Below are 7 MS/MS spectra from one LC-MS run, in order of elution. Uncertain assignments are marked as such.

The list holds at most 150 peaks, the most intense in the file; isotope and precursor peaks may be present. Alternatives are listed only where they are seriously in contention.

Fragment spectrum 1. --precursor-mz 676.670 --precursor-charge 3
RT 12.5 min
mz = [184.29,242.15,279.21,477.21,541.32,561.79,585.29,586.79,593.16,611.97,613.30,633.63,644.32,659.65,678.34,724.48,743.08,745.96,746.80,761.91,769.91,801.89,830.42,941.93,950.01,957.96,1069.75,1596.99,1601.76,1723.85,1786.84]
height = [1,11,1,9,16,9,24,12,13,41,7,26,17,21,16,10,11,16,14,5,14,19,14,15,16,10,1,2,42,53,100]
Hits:
1. LQNAADM(ox)PANM(ox)DKHALKK (0.90)
Modifications: oxidation on M7 and oxidation on M11; Formula: C84H142N26O28S2; Intensity explained: 36%; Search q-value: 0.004
Fragment ions:
y6+: 724.48
y14+: 1601.76
y16+: 1786.84
y17++: 957.96
b2+: 242.15
b6+: 613.30
a6+: 585.29

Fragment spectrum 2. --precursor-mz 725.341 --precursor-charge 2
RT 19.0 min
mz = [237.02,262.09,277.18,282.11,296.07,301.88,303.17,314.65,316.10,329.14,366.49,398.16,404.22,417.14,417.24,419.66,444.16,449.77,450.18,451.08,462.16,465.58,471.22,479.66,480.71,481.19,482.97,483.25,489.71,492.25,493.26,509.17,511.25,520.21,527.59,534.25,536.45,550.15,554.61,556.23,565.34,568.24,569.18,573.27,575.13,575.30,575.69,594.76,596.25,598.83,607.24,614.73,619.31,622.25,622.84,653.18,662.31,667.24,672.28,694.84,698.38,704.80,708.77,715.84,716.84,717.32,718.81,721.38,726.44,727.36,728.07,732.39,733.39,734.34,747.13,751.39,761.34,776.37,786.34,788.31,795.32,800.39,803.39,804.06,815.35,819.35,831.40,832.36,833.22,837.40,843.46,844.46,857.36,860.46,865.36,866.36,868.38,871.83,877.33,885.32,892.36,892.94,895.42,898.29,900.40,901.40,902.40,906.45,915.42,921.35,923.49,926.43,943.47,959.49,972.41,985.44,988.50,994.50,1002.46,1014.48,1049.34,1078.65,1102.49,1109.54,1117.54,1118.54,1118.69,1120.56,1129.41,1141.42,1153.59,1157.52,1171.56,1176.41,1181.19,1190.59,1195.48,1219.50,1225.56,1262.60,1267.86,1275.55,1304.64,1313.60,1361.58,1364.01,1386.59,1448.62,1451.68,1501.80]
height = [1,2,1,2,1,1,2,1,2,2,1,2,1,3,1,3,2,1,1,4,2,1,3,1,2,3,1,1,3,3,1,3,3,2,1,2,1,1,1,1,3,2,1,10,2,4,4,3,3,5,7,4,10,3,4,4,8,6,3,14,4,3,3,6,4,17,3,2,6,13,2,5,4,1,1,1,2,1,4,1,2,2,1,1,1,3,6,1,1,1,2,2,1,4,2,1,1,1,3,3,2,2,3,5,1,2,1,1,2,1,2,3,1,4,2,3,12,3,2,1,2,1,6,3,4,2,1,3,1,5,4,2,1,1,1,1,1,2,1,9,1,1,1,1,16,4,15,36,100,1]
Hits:
1. M(ox)NAEQQLQSTQR (0.90)
Modifications: oxidation on M1; Formula: C56H96N20O23S; Intensity explained: 10%; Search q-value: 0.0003
Fragment ions:
y2+: 303.17
y3+: 404.22
y5+: 619.31
y6+: 732.39
y7+: 860.46
y8+: 988.50
y9+: 1117.54
b2+: 262.09
b4+: 462.16
b11+: 1275.55
y10-NH3+: 1171.56
b3-NH3+: 316.10
b4-CH4SO+: 398.16
b4-H2O+: 444.16
b8-CH4SO+: 895.42
y6+ M+1: 733.39
y9+ M+1: 1118.54

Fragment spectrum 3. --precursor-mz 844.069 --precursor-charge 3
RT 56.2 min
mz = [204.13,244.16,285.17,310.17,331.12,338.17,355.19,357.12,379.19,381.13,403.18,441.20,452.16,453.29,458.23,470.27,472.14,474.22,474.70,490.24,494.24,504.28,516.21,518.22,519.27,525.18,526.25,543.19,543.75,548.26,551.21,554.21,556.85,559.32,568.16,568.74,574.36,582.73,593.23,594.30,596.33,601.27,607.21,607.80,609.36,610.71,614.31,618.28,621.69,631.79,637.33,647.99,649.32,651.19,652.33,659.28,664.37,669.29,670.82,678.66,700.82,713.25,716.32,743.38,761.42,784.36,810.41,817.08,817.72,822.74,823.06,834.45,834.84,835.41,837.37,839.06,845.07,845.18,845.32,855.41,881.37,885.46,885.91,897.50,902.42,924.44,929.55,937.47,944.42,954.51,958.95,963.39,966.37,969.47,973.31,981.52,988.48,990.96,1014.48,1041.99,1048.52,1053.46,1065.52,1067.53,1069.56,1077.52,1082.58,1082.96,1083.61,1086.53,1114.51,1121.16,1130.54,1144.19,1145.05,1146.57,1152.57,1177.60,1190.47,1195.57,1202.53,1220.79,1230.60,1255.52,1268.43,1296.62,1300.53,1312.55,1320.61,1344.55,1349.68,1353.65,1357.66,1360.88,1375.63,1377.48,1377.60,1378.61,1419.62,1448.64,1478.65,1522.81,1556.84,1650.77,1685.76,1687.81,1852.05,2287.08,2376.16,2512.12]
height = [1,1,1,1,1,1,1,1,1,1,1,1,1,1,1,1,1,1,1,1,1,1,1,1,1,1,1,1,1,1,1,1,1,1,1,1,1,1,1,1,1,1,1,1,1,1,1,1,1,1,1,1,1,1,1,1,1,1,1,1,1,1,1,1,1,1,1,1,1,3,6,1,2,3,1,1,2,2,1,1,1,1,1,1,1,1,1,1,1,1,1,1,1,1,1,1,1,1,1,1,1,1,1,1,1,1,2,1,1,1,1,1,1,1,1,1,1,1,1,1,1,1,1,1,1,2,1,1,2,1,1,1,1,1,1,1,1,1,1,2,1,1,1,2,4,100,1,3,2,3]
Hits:
1. RQPVM(ox)VAVGQHEEEYFSGPEPK (0.60)
2. something else (0.40)
Fragment ions:
y2+: 244.16
y6+: 614.31
y8+: 924.44
y12+: 1448.64
y16++: 902.42
b2+: 285.17
b8+: 897.50
b9+: 954.51
b10+: 1082.58
b16++: 958.95
b20+: 2287.08
y3-H2O+: 355.19
y7-H2O+: 743.38
y12-NH3++: 716.32
y20-H2O++: 1114.51
parent-CH4SO+++: 822.74

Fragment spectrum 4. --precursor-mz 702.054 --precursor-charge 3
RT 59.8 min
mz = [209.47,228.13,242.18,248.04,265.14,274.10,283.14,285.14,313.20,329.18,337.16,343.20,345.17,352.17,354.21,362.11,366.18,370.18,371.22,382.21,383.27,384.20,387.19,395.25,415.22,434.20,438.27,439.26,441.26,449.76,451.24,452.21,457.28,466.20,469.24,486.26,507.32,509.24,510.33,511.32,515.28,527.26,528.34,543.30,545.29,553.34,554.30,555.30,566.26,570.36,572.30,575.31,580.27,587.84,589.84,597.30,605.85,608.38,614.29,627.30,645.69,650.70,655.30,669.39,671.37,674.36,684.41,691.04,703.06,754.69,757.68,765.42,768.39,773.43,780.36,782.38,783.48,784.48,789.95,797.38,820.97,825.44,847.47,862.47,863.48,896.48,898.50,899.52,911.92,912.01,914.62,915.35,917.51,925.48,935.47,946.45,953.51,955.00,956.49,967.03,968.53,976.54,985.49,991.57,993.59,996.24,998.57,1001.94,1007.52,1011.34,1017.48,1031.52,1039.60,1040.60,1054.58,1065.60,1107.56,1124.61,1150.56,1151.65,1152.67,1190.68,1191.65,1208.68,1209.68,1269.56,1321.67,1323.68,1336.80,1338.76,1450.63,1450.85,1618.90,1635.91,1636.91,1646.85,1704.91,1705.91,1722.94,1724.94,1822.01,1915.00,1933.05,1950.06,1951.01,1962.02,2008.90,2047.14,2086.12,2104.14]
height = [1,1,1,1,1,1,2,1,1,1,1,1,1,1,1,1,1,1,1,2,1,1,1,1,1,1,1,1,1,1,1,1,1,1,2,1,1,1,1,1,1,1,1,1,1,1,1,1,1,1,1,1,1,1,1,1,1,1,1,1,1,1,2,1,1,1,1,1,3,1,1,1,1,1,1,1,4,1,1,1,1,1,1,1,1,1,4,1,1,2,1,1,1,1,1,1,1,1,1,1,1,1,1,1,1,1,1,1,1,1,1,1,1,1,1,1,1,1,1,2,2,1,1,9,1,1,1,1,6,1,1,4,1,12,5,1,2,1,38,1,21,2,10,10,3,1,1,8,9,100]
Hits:
1. GPQVSGELKGPGVDVNLKGPR (0.99)
Modifications: none; Formula: C91H154N28O29; Intensity explained: 77%; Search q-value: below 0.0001
Fragment ions:
y4+: 457.28
y5+: 570.36
y6+: 684.41
y7+: 783.48
y8+: 898.50
y8++: 449.76
y10+: 1054.58
y11+: 1151.65
y12+: 1208.68
y15++: 789.95
y16+: 1635.91
y17+: 1722.94
y18+: 1822.01
y19+: 1950.06
y19+++: 650.70
y20+: 2047.14
b3+: 283.14
b4+: 382.21
b5+: 469.24
b7+: 655.30
b8+: 768.39
b9+: 896.48
b10+: 953.51
b12+: 1107.56
b12++: 554.30
b14+: 1321.67
y5-NH3+: 553.34
y12-NH3+: 1191.65
y16-NH3+: 1618.90
y17-H2O+: 1704.91
y19-NH3+: 1933.05
y19-NH3++: 967.03
b5-NH3+: 452.21
b6-NH3+: 509.24
b12-H2O++: 545.29
a4+: 354.21
a7+: 627.30
parent+: 2104.14
internal QV: 228.13
internal SGE: 274.10
y7+ M+1: 784.48
y12+ M+1: 1209.68
y16+ M+1: 1636.91
y17-H2O+ M+1: 1705.91

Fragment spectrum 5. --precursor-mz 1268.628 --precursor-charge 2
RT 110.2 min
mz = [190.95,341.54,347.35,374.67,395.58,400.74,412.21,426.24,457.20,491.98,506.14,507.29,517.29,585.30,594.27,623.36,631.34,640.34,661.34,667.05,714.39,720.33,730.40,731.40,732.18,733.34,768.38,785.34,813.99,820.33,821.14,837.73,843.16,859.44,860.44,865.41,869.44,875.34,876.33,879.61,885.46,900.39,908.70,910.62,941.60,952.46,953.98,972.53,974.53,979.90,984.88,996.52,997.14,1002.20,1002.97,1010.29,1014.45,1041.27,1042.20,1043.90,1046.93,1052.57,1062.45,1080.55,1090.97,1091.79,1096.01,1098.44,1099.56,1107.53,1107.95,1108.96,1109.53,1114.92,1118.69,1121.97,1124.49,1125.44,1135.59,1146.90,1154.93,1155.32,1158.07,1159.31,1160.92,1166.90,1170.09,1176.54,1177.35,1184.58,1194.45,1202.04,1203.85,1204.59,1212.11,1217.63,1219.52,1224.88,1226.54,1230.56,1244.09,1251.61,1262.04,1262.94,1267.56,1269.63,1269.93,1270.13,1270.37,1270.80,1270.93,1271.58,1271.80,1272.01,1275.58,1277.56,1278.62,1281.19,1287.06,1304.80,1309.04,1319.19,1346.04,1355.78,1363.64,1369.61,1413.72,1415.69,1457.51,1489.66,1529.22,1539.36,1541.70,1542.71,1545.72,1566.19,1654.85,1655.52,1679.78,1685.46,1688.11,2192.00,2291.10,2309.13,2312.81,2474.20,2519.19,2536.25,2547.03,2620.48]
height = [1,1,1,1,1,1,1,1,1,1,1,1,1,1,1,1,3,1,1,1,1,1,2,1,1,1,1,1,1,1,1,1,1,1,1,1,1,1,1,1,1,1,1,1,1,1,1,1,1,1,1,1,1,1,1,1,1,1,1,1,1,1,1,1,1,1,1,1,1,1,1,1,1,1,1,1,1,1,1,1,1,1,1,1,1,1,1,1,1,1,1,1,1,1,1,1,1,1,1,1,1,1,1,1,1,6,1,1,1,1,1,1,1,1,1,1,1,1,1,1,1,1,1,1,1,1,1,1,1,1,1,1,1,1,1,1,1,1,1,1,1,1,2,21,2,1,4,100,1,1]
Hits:
1. NIPTVNENLENYYLEVNQLEK (0.60)
2. something else (0.40)
Fragment ions:
y4+: 517.29
y5+: 631.34
y6+: 730.40
y7+: 859.44
y8+: 972.53
y9+: 1135.59
y13+: 1654.85
y19+: 2309.13
b4+: 426.24
b7+: 768.38
y19-H2O+: 2291.10
b5-H2O+: 507.29
b8-NH3+: 865.41
b10-NH3+: 1107.53
parent+: 2536.25
y6+ M+1: 731.40
y7+ M+1: 860.44

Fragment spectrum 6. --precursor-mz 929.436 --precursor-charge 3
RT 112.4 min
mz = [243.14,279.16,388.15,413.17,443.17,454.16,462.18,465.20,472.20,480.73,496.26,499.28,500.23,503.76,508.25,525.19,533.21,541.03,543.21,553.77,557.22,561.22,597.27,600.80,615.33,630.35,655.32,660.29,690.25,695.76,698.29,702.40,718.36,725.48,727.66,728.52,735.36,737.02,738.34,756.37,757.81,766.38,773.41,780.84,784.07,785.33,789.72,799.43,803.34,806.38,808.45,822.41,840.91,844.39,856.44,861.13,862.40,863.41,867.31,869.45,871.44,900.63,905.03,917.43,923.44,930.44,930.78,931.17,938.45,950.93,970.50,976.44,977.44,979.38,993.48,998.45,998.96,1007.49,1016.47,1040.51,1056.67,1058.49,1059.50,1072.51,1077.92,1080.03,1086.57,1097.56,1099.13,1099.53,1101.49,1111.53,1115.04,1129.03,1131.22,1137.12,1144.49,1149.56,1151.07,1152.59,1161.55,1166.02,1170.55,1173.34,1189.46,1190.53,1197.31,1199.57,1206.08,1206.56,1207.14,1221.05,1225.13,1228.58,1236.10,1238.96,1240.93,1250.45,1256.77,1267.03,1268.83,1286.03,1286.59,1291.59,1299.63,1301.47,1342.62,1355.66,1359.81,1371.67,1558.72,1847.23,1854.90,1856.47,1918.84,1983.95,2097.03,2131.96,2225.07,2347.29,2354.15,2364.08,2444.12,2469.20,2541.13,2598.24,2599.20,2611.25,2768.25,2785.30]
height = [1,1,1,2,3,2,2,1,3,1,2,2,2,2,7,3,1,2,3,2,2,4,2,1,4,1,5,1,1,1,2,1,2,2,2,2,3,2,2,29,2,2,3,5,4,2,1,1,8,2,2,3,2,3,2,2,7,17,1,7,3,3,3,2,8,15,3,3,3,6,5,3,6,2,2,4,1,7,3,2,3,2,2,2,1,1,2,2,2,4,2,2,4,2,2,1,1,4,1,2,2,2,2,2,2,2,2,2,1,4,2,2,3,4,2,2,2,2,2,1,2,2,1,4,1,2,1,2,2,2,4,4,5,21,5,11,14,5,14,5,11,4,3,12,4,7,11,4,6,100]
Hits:
1. STEDGAELEEQKLQEETITFFDAR (0.99)
Modifications: none; Formula: C119H184N30O47; Intensity explained: 28%; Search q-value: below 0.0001
Fragment ions:
y4+: 508.25
y5+: 655.32
y6+: 756.37
y7+: 869.45
y8+: 970.50
y9+: 1099.53
y10+: 1228.58
y12++: 735.36
y15+: 1854.90
y16+: 1983.95
y17+: 2097.03
y20+: 2354.15
y21+: 2469.20
y22+: 2598.24
y22++: 1299.63
b6+: 561.22
b7+: 690.25
b8+: 803.34
b11+: 1189.46
b14+: 1558.72
b15++: 844.39
b19+: 2131.96
b22+: 2541.13
y17-NH3++: 1040.51
b6-H2O+: 543.21
b8-H2O+: 785.33
b17-NH3++: 950.93
parent-H2O+++: 923.44
internal LEEQ: 500.23

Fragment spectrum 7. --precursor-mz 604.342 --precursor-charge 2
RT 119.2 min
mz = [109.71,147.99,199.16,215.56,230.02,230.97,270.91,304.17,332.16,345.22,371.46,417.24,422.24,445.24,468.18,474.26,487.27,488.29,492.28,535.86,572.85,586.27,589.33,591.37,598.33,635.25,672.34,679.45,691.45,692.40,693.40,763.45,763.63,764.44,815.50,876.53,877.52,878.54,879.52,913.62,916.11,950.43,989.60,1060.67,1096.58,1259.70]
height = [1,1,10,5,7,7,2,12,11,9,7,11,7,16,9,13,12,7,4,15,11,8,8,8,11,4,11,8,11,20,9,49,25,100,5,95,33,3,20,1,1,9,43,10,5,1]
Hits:
1. M(ox)ALLATVLGRF (0.99)
Modifications: oxidation on M1; Formula: C55H94N14O14S; Intensity explained: 41%; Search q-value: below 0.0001
Fragment ions:
y4+: 492.28
y5+: 591.37
y6+: 692.40
y7+: 763.45
y8+: 876.53
y9+: 989.60
y10+: 1060.67
b3+: 332.16
b4+: 445.24
a3+: 304.17
y6+ M+1: 693.40

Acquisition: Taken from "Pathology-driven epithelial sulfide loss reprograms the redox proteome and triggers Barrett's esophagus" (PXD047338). The analysed material came from Homo sapiens. Sample details: material: esophageal biopsy. The protease used was trypsin. The measurements were made on timsTOF Pro 2.